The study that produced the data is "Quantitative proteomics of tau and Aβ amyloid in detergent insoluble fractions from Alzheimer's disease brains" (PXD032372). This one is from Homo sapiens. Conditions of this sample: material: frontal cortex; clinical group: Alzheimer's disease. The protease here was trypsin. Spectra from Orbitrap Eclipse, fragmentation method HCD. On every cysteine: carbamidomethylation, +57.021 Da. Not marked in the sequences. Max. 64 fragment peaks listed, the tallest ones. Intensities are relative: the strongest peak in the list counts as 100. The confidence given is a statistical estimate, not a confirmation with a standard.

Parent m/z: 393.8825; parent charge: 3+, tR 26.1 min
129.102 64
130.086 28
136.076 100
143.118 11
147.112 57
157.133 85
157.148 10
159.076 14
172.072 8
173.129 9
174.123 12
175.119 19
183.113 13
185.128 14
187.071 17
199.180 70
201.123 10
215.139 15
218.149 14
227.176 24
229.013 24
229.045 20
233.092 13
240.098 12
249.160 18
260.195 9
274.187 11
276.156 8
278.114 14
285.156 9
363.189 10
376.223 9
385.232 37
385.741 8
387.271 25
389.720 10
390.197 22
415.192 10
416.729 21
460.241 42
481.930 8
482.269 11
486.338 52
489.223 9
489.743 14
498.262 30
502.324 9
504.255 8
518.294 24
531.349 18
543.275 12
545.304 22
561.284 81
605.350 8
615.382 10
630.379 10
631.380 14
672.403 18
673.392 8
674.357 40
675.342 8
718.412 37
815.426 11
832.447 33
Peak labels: 147.112 y1 | 276.156 y2 | 390.197 y3 | 518.294 y4 | 631.380 y5 | 718.412 y6 | 832.447 y7 | 416.729 y7(2+) | 498.262 y8(2+) | 185.128 b2 | 129.102 y1-H2O | 130.086 y1-NH3 | 815.426 y7-NH3 | 489.743 y8-NH3(2+) | 157.133 a2 | 136.076 imm Y
Peptide candidates:
1) ALYNSIKNEK 0.99
PTMs: none
Theoretical neutral mass: 1178.6295 Da
Error: -3.3 ppm
Cleavages seen: 8 of 9
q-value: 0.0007
Protein match: PH and SEC7 domain-containing protein 3 (PSD3, Q9NYI0)
Protein's organism: Homo sapiens
Observed mass: 1178.626 Da